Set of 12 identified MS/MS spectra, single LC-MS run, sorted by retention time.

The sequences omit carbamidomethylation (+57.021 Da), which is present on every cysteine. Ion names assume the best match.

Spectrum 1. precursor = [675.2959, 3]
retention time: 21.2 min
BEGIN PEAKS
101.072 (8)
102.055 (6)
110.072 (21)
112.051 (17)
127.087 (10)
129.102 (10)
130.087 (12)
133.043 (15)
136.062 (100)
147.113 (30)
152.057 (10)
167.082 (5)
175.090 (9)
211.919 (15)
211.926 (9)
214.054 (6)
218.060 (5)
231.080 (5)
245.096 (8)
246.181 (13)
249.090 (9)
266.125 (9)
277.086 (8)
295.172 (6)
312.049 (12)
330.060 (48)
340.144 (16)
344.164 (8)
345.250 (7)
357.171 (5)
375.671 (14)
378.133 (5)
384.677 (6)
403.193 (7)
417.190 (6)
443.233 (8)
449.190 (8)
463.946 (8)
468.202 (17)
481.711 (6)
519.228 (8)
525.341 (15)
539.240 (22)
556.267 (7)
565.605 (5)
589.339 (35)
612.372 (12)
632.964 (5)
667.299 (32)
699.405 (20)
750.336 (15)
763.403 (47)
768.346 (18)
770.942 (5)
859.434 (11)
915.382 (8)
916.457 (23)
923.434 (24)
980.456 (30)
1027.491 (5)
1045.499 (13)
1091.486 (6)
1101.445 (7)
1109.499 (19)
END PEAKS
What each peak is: {"101.072": "imm Q", "102.055": "imm E", "110.072": "imm H", "129.102": "y1-H2O", "130.087": "y1-NH3", "133.043": "imm C(cam)", "147.113": "y1", "175.090": "a2", "218.060": "internal GC", "231.080": "internal TM[Oxidation]-H2O", "245.096": "internal PM[Oxidation]", "246.181": "y2", "249.090": "internal TM[Oxidation]", "266.125": "internal HQ", "277.086": "internal M[Oxidation]E", "295.172": "y5++", "340.144": "b3", "344.164": "internal PM[Oxidation]V", "345.250": "y3", "375.671": "b7-H2O++", "378.133": "internal TM[Oxidation]E", "384.677": "b7++", "443.233": "internal PM[Oxidation]VV", "449.190": "b8-H2O++", "468.202": "b4", "525.341": "y5-CH4SO", "539.240": "b5", "589.339": "y5", "612.372": "y6-CH4SO", "667.299": "b6", "699.405": "y7-CH4SO", "750.336": "b7-H2O", "763.403": "y7", "768.346": "b7", "859.434": "y8-CH4SO", "915.382": "b8", "916.457": "y9-CH4SO", "923.434": "y8", "980.456": "y9", "1045.499": "y10-CH4SO", "1091.486": "y10-H2O", "1101.445": "b10", "1109.499": "y10"}
Putative peptide: AMHQAQTM[Oxidation]EGCSSPM[Oxidation]VVK (prob. 0.99)

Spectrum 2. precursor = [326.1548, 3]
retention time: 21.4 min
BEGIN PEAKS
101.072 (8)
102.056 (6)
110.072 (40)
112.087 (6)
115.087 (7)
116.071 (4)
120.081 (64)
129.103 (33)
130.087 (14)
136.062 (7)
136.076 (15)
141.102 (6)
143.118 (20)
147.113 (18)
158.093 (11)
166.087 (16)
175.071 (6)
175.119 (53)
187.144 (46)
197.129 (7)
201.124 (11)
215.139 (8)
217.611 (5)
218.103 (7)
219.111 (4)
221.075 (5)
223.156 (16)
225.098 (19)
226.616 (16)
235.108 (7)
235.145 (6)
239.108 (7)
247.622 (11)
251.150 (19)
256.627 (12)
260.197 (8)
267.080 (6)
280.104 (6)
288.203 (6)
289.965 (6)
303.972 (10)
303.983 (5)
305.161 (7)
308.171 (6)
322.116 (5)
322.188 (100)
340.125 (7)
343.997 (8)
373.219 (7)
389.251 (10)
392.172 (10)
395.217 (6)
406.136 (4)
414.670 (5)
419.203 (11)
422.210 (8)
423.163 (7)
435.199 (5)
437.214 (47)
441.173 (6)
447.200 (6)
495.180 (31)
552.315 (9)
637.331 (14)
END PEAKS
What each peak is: {"110.072": "imm H", "112.087": "imm R-NH3", "120.081": "imm F", "158.093": "y1-NH3", "175.071": "a2", "175.119": "y1", "201.124": "internal TV", "219.111": "y3++", "225.098": "internal SH", "305.161": "y2-NH3", "322.116": "b3-H2O", "322.188": "y2", "340.125": "b3", "419.203": "y3-H2O", "422.210": "y7-H2O++", "423.163": "b4-H2O", "437.214": "y3", "441.173": "b4", "637.331": "y5"}
Putative peptide: DSHTVDFR (prob. 0.99)

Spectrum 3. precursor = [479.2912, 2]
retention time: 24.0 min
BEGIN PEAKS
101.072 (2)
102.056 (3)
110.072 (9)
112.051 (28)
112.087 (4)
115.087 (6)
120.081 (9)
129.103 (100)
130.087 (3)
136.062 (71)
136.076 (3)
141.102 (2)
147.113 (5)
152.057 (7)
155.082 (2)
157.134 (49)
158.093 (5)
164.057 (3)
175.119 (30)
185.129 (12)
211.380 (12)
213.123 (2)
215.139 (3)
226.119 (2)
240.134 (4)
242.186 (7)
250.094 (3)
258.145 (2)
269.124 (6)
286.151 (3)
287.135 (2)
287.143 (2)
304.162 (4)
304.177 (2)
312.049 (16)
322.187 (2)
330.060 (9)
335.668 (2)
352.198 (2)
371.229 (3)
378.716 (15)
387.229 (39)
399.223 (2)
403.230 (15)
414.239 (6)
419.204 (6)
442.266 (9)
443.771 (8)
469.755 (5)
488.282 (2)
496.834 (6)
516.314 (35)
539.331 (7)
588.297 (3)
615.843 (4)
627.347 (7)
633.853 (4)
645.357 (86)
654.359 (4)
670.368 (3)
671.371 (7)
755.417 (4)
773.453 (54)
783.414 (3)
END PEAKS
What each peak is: {"102.056": "imm E", "112.087": "imm R-NH3", "157.134": "a2", "158.093": "y1-NH3", "175.119": "y1", "185.129": "b2", "213.123": "b4-NH3++", "240.134": "internal KE-H2O", "242.186": "internal LK", "258.145": "internal KE", "286.151": "y2-H2O", "287.135": "y2-NH3", "304.162": "y2", "371.229": "internal LKE", "378.716": "y6-NH3++", "387.229": "y6++", "403.230": "y3", "442.266": "b4", "443.771": "y7++", "516.314": "y4", "627.347": "y5-H2O", "645.357": "y5", "773.453": "y6"}
Putative peptide: ALKEIVER (prob. 0.99)

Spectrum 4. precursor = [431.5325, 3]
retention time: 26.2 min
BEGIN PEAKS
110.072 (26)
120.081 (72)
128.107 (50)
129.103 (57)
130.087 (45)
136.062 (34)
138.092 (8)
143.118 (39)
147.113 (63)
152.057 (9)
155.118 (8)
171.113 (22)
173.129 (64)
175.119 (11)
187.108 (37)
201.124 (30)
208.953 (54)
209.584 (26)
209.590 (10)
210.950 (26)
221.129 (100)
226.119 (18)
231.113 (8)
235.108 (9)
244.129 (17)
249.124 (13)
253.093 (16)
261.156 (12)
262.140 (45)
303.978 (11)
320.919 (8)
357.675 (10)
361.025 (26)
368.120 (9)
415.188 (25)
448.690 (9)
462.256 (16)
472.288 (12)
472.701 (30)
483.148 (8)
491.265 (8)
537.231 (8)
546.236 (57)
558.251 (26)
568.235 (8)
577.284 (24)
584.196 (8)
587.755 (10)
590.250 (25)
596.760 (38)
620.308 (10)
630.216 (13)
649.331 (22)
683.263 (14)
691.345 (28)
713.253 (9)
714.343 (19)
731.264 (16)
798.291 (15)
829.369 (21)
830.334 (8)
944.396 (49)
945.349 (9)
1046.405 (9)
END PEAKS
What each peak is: {"110.072": "imm H", "120.081": "imm F", "129.103": "y1-H2O", "130.087": "y1-NH3", "143.118": "a2", "147.113": "y1", "171.113": "b2", "187.108": "y2-NH3", "448.690": "y7++", "558.251": "y10-CH4SO++", "590.250": "y10++"}
Putative peptide: IGPEHFTCM[Oxidation]GK (prob. 0.90)

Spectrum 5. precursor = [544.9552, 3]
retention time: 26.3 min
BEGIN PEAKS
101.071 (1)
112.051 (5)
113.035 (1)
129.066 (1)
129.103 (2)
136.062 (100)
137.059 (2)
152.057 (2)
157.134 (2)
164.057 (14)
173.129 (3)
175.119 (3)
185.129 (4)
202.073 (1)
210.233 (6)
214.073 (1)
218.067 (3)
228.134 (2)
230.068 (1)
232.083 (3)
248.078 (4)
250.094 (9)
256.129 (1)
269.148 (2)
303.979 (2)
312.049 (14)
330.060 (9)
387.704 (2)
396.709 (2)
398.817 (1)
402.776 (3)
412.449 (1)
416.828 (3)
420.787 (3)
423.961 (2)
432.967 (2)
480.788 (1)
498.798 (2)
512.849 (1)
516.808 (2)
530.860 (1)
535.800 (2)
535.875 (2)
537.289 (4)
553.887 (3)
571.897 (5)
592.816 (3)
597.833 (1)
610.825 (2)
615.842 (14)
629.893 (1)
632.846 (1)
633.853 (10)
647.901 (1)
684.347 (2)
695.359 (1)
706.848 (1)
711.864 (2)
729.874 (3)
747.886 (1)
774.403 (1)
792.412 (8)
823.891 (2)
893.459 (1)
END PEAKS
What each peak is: {"101.071": "imm Q", "157.134": "a2", "175.119": "y1", "185.129": "b2", "269.148": "y5++", "387.704": "y8-H2O++", "396.709": "y8++", "537.289": "y5", "695.359": "y7", "729.874": "b16++", "774.403": "y8-H2O", "792.412": "y8", "893.459": "y9"}
Putative peptide: IAVQGAEATPGTPGHAR (prob. 0.90)

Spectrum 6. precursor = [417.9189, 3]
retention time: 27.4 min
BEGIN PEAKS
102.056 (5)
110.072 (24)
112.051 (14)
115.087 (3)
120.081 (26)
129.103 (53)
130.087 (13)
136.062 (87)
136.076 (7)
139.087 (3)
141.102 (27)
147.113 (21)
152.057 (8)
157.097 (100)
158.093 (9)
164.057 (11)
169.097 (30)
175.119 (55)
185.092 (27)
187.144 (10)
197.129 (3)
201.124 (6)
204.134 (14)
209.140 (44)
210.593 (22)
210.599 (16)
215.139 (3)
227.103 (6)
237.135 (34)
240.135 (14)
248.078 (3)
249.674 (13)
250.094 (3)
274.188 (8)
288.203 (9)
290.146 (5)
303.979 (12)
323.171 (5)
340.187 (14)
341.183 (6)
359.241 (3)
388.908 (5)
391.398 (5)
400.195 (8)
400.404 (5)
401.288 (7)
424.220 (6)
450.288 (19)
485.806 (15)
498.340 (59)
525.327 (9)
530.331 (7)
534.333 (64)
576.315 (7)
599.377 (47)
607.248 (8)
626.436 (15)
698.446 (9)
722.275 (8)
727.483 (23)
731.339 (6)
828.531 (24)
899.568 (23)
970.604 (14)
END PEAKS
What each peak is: {"141.102": "internal PA-CO", "157.097": "a2", "158.093": "y1-NH3", "169.097": "internal PA", "175.119": "y1", "185.092": "b2", "240.135": "internal PAA", "249.674": "y4++", "288.203": "y2", "341.183": "internal PAAT", "388.908": "y11+++", "401.288": "y3", "424.220": "b5", "450.288": "y8++", "485.806": "y9++", "498.340": "y4", "525.327": "y10-H2O++", "534.333": "y10++", "626.436": "y5", "727.483": "y6", "828.531": "y7", "899.568": "y8", "970.604": "y9"}
Putative peptide: SPPAATTKPLLR (prob. 0.99)

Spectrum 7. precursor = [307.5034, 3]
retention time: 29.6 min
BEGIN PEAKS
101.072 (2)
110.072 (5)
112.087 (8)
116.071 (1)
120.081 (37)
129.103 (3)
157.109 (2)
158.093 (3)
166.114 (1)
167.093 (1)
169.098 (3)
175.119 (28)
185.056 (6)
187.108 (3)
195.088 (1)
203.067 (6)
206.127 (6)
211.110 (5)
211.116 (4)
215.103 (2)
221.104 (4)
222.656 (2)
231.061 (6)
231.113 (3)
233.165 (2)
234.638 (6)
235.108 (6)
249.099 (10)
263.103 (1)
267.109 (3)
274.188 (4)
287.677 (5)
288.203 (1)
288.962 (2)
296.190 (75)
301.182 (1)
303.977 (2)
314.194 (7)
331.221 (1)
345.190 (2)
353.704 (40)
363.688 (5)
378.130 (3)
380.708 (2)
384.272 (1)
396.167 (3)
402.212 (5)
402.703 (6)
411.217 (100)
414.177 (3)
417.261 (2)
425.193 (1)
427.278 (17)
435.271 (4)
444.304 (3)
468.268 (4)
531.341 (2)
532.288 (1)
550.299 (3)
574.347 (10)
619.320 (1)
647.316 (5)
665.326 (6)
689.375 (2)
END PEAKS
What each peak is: {"112.087": "imm R-NH3", "120.081": "imm F", "157.109": "y1-H2O", "158.093": "y1-NH3", "166.114": "y2++", "175.119": "y1", "187.108": "a2", "203.067": "internal DD-CO", "215.103": "b2", "222.656": "y3++", "231.061": "internal DD", "235.108": "internal DF-CO", "263.103": "internal DF", "287.677": "y4-NH3++", "296.190": "y4++", "314.194": "y2-NH3", "331.221": "y2", "345.190": "y5-NH3++", "353.704": "y5++", "378.130": "internal DDF", "402.212": "y6-H2O++", "402.703": "y6-NH3++", "411.217": "y6++", "417.261": "internal FLR", "427.278": "y3-NH3", "444.304": "y3", "532.288": "internal DFLR", "574.347": "y4-NH3", "689.375": "y5-NH3"}
Putative peptide: VDDFLRR (prob. 0.99)

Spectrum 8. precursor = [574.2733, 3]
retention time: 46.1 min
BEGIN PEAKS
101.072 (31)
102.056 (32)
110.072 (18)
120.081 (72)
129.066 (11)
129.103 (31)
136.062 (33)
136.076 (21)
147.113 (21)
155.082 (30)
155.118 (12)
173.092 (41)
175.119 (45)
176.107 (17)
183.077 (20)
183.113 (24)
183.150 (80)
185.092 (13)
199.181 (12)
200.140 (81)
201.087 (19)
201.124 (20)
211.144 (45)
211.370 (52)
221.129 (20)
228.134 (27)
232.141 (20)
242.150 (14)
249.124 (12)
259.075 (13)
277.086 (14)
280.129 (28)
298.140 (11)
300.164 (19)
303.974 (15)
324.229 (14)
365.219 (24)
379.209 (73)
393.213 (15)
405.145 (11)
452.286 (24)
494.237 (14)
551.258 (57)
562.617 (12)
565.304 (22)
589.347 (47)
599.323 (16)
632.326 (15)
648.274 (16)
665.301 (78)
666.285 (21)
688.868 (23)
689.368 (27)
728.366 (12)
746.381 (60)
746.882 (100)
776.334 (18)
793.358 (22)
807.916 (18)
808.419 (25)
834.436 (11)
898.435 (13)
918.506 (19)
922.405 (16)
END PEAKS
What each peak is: {"101.072": "imm Q", "102.056": "a1", "120.081": "imm F", "173.092": "a2", "175.119": "y1", "183.077": "b2-H2O", "201.087": "b2", "232.141": "y2", "280.129": "b3-H2O", "298.140": "b3", "324.229": "internal PIL", "379.209": "y3", "393.213": "b4-H2O", "405.145": "internal QM[Oxidation]E", "452.286": "internal PILQ", "494.237": "y4", "551.258": "y5", "599.323": "internal PILQM[Oxidation]", "648.274": "y6-NH3", "665.301": "y6", "728.366": "internal PILQM[Oxidation]E", "776.334": "y7-NH3", "793.358": "y7", "922.405": "y8"}
Putative peptide: EAPILQM[Oxidation]EQNGDFGR (prob. 0.99)

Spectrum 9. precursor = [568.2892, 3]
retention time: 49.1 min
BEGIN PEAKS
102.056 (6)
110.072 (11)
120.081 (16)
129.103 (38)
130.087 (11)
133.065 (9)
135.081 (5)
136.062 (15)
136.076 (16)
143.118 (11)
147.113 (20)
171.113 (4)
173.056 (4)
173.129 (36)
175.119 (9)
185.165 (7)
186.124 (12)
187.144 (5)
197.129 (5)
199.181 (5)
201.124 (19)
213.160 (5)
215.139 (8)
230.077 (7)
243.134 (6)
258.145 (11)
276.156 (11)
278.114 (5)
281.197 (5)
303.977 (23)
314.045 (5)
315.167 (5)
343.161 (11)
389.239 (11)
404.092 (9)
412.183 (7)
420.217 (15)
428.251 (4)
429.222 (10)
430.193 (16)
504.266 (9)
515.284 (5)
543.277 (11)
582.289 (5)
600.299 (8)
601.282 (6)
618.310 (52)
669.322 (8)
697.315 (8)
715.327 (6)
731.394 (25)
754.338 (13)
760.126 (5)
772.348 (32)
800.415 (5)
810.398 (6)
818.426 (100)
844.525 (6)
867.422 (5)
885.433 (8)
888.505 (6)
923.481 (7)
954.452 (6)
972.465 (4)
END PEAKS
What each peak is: {"102.056": "imm E", "129.103": "y1-H2O", "130.087": "y1-NH3", "143.118": "internal GI-CO", "147.113": "y1", "171.113": "internal GI", "173.056": "internal DG", "173.129": "internal IS-CO", "186.124": "b2", "201.124": "internal IS", "215.139": "internal LE-CO", "230.077": "internal ND", "243.134": "internal LE", "258.145": "y2-H2O", "276.156": "y2", "281.197": "b3-H2O", "315.167": "internal SLN", "343.161": "internal LND", "389.239": "y3", "428.251": "b4", "430.193": "internal SLND", "504.266": "y4", "515.284": "a5", "543.277": "b5", "582.289": "b6-H2O", "600.299": "b6", "601.282": "y5-NH3", "618.310": "y5", "697.315": "b7-H2O", "715.327": "b7", "731.394": "y6", "754.338": "b8-H2O", "772.348": "b8", "800.415": "y7-H2O", "818.426": "y7", "867.422": "b9-H2O", "885.433": "b9", "954.452": "b10-H2O", "972.465": "b10"}
Putative peptide: GKLEDGDGISLNDIEK (prob. 0.99)

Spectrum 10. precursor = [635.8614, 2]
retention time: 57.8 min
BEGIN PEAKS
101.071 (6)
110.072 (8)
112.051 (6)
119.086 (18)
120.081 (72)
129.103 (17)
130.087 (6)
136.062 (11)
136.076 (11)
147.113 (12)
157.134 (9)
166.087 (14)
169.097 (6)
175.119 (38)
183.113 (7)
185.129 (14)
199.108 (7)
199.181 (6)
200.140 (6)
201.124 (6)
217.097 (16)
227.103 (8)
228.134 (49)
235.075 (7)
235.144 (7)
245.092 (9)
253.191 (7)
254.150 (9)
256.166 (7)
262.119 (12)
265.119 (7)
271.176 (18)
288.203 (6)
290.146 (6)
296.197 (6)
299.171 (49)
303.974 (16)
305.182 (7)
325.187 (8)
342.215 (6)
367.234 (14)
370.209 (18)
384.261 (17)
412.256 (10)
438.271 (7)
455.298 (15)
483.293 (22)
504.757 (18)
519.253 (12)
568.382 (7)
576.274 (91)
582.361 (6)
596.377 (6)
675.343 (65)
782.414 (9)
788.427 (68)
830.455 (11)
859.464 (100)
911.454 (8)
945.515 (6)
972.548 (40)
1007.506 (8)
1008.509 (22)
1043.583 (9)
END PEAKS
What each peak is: {"101.071": "imm Q", "157.134": "internal LA-CO", "175.119": "y1", "185.129": "internal LA", "200.140": "a3", "228.134": "b3", "256.166": "internal ALA", "271.176": "a4", "290.146": "y2", "299.171": "b4", "384.261": "a5", "412.256": "b5", "455.298": "a6", "483.293": "b6", "519.253": "y4", "568.382": "a7", "576.274": "y5", "596.377": "b7", "675.343": "y6", "788.427": "y7", "859.464": "y8", "972.548": "y9", "1043.583": "y10"}
Putative peptide: GGLALALVGTQDR (prob. 0.99)

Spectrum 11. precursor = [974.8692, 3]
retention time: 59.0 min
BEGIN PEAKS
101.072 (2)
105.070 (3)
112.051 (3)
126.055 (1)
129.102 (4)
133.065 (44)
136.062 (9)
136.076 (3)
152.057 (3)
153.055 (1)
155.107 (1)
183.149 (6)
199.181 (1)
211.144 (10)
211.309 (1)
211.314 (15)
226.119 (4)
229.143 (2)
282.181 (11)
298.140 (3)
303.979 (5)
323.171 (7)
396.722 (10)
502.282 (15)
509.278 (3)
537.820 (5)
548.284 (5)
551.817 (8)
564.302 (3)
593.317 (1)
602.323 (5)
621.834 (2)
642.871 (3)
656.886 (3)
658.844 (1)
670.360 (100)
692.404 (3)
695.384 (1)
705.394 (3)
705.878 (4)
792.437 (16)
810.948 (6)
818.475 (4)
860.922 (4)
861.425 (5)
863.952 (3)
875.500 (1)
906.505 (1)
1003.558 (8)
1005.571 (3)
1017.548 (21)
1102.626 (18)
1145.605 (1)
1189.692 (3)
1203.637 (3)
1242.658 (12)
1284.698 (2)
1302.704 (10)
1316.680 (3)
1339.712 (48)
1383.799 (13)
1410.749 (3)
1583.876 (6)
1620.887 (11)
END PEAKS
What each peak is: {"101.072": "imm Q", "183.149": "internal PL-CO", "211.144": "internal PL", "226.119": "internal PQ", "282.181": "internal PLA", "298.140": "b3", "323.171": "internal PPQ", "396.722": "y8++", "509.278": "y11++", "548.284": "internal PPQPGA", "564.302": "y12-H2O++", "593.317": "b12-H2O++", "602.323": "b12++", "621.834": "y13++", "670.360": "y14++", "695.384": "y7", "705.878": "y15++", "792.437": "y8", "810.948": "y17++", "1017.548": "y11", "1145.605": "y12", "1203.637": "b12", "1242.658": "y13", "1284.698": "b13-H2O", "1302.704": "b13", "1339.712": "y14", "1410.749": "y15", "1583.876": "b16", "1620.887": "y17"}
Putative peptide: EAPPPKEGVLGQVPLAPPQPGAPPSPAPAR (prob. 0.90)

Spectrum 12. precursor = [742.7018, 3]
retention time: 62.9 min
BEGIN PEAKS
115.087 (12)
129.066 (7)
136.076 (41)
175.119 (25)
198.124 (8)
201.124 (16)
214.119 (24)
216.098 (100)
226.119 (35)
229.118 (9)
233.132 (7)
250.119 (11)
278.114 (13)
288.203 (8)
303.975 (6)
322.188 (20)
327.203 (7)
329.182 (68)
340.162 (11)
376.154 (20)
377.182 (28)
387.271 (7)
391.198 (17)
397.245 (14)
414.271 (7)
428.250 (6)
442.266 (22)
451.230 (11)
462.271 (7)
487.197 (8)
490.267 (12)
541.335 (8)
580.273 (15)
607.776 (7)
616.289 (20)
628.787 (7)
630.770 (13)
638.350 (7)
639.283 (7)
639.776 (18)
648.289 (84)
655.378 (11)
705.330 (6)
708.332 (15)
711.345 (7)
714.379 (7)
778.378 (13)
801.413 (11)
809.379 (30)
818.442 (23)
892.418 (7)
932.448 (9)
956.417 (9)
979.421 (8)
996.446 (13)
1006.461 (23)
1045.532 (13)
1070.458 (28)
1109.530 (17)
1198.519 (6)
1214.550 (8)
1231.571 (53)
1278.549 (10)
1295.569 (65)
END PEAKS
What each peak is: {"136.076": "imm Y", "175.119": "y1", "214.119": "internal VN", "216.098": "b2", "226.119": "y3++", "250.119": "internal NY-CO", "278.114": "internal NY", "322.188": "y2", "327.203": "internal IVN", "329.182": "b3", "340.162": "internal PQN", "377.182": "internal VNY", "391.198": "internal NYL", "414.271": "a4", "442.266": "b4", "451.230": "y3", "487.197": "internal PQNM[Oxidation]", "490.267": "internal IVNY", "541.335": "b5", "580.273": "y4", "616.289": "y10-CH4SO++", "638.350": "b6-NH3", "639.283": "y10-H2O++", "639.776": "y10-NH3++", "648.289": "y10++", "655.378": "b6", "708.332": "y5", "801.413": "b7-NH3", "809.379": "y6", "818.442": "b7", "892.418": "y7-CH4SO", "956.417": "y7", "1006.461": "y8-CH4SO", "1070.458": "y8", "1198.519": "y9", "1231.571": "y10-CH4SO", "1278.549": "y10-NH3", "1295.569": "y10"}
Putative peptide: TNLIVNYLPQNM[Oxidation]TQEEFR (prob. 0.99)

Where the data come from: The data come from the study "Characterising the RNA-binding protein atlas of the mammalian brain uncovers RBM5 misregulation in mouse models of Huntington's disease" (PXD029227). This sample is of Mus musculus origin. Sample details: material: brain hemisphere dissociated cells; genotype: wild type (R6/2 littermate); treatment: UV cross-linked (254 nm); extract: oligo(dT) pull-down of RNA-bound peptides; method: Q Exactive HF, C18 nanoLC, DDA. The proteins underwent trypsin digestion. Fragmentation type: HCD.